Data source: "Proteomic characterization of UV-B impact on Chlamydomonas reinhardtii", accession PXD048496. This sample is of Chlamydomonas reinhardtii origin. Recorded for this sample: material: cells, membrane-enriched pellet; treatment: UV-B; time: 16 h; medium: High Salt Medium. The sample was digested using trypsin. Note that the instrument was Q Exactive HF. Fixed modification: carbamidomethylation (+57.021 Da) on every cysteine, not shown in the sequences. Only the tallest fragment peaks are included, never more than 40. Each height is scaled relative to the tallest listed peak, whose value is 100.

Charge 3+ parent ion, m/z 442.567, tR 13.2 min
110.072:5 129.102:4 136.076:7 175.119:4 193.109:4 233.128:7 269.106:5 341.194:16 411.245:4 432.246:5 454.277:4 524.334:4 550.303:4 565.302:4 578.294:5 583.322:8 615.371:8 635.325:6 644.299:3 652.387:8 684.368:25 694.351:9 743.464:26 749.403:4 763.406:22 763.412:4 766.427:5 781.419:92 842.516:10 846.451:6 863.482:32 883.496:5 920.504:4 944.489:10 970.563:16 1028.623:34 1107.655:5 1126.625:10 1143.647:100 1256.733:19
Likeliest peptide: VGAGPYPTEIHGK
Probability: 99%
PTMs: none
Chemical formula: C60H92N16O18
Calculated monoisotopic mass: 1324.6776 Da
Matched intensity: 33%
Cleavages seen: 6 of 12
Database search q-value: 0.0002
Protein: Adenylosuccinate synthetase, chloroplastic (PURA, A8IW34)
Location: 305-317
Order not shown by the fragments: V1-P5, H11-K13
Fragment matches:
110.072 5 imm. H
129.102 4 a(2)
136.076 7 imm. Y
175.119 4 ?
193.109 4 ?
233.128 7 ?
269.106 5 ?
341.194 16 y(3)
411.245 4 ?
432.246 5 ?
454.277 4 y(4)
524.334 4 ?
550.303 4 ?
565.302 4 y(5)-18
578.294 5 int(PTEIH)
583.322 8 y(5)
615.371 8 ?
635.325 6 ?
644.299 3 ?
652.387 8 ?
684.368 25 y(6)
694.351 9 ?
743.464 26 ?
749.403 4 ?
763.406 22 ?
763.412 4 y(7)-18
766.427 5 ?
781.419 92 y(7)
842.516 10 ?
846.451 6 ?
863.482 32 ?
883.496 5 ?
920.504 4 ?
944.489 10 y(8)
970.563 16 ?
1028.623 34 ?
1107.655 5 ?
1126.625 10 ?
1143.647 100 ?
1256.733 19 ?